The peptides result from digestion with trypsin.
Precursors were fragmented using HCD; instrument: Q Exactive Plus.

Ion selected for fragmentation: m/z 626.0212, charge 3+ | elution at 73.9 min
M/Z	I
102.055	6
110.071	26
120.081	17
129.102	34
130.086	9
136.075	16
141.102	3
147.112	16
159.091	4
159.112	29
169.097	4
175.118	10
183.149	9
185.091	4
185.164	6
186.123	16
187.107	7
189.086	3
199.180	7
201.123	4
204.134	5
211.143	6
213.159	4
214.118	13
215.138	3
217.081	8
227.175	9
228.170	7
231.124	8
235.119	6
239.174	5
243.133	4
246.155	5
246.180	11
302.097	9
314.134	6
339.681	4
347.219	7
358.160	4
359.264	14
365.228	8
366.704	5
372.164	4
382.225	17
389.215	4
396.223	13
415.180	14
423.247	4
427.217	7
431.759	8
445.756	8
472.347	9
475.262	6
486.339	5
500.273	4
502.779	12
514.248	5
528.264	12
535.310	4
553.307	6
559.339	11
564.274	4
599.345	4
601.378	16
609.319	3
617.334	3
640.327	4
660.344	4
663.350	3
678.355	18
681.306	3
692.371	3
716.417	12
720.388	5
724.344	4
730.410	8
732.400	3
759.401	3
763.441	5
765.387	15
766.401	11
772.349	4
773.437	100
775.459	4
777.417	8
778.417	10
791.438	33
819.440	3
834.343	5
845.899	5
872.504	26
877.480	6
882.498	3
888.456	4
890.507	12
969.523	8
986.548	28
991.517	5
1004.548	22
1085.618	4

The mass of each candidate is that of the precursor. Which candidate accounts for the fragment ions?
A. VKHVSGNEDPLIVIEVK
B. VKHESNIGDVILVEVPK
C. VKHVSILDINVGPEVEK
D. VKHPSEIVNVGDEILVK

Choice D (VKHPSEIVNVGDEILVK). Match counts for b and y ions: 4 for A, 3 for B, 3 for C and 20 for D.

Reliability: 99%
Fragment matches:
773.437 → y7
129.102 → y1-H2O
791.438 → b7
986.548 → y9
110.071 → immonium H
872.504 → y8
1004.548 → b9
678.355 → b6
147.112 → y1
186.123 → VN-CO internal
415.180 → GDEI internal
359.264 → y3
214.118 → VN internal
396.223 → b7++
890.507 → b8
716.417 → y6
502.779 → b9++
246.180 → y2
130.086 → y1-NH3
227.175 → IL internal
472.347 → y4
302.097 → GDE internal
969.523 → y9-NH3
217.081 → SE internal
365.228 → b3
445.756 → b8++
199.180 → IL-CO internal
228.170 → b2
347.219 → b3-H2O
427.217 → PSEI internal
235.119 → HP internal
185.164 → IV-CO internal
314.134 → PSE internal
211.143 → b2-NH3
102.055 → immonium E
763.441 → a7
660.344 → b6-H2O
640.327 → PSEIVN internal
1085.618 → y10
339.681 → b6++
358.160 → DEI internal
243.133 → EI internal
213.159 → IV internal
185.091 → PS internal
189.086 → SE-CO internal
215.138 → EI-CO internal
759.401 → b14++